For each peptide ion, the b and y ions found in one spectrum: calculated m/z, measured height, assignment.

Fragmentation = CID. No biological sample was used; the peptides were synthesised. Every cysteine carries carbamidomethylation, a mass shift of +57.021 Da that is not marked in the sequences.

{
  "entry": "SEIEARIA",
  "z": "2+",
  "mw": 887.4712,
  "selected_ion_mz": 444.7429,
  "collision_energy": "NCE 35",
  "data": {"203.14": [8, "y(2)"],"217.08": [61, "b(2)"],"330.17": [26, "b(3)"],"336.71": [44, "y(6)++"],"343.68": [9, "b(6)++"],"359.24": [9, "y(3)"],"400.22": [57, "b(7)++"],"401.23": [2, "y(7)++"],"430.28": [27, "y(4)"],"459.21": [12, "b(4)"],"530.25": [5, "b(5)"],"559.32": [67, "y(5)"],"672.40": [100, "y(6)"],"686.35": [23, "b(6)"],"799.43": [8, "b(7)"]}
}

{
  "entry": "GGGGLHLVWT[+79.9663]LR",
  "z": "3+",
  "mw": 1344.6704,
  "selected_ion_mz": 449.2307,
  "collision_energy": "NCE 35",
  "data": {"172.07": [2, "b(3)"],"175.12": [2, "y(1)"],"229.09": [2, "b(4)"],"288.20": [7, "y(2)"],"296.66": [1, "b(7)++"],"328.15": [10, "y(4)++"],"342.18": [2, "b(5)"],"346.20": [12, "b(8)++"],"377.69": [5, "y(5)++"],"434.23": [11, "y(6)++"],"469.22": [3, "y(3)"],"479.24": [4, "b(6)"],"502.76": [5, "y(7)++"],"559.30": [15, "y(8)++"],"587.81": [13, "y(9)++"],"592.32": [2, "b(7)"],"616.32": [100, "y(10)++"],"644.83": [3, "y(11)++"],"655.30": [20, "y(4)"],"691.39": [4, "b(8)"],"754.36": [1, "y(5)"]}
}

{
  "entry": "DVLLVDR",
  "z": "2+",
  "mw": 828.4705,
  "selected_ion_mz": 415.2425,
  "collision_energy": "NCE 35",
  "data": {"175.12": [7, "y(1)"],"215.10": [46, "b(2)"],"290.15": [9, "y(2)"],"308.19": [10, "y(5)++"],"328.19": [40, "b(3)"],"357.73": [1, "y(6)++"],"389.21": [48, "y(3)"],"441.27": [34, "b(4)"],"502.30": [50, "y(4)"],"540.34": [7, "b(5)"],"615.38": [100, "y(5)"]}
}

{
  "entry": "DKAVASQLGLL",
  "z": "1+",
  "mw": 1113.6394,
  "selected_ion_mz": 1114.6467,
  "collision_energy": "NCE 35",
  "data": {"414.23": [1, "b(4)"],"485.27": [5, "b(5)"],"572.30": [4, "b(6)"],"630.38": [2, "y(6)"],"700.36": [9, "b(7)"],"701.42": [2, "y(7)"],"800.49": [2, "y(8)"],"813.45": [32, "b(8)"],"870.47": [14, "b(9)"],"871.52": [3, "y(9)"],"983.55": [100, "b(10)"],"999.62": [33, "y(10)"]}
}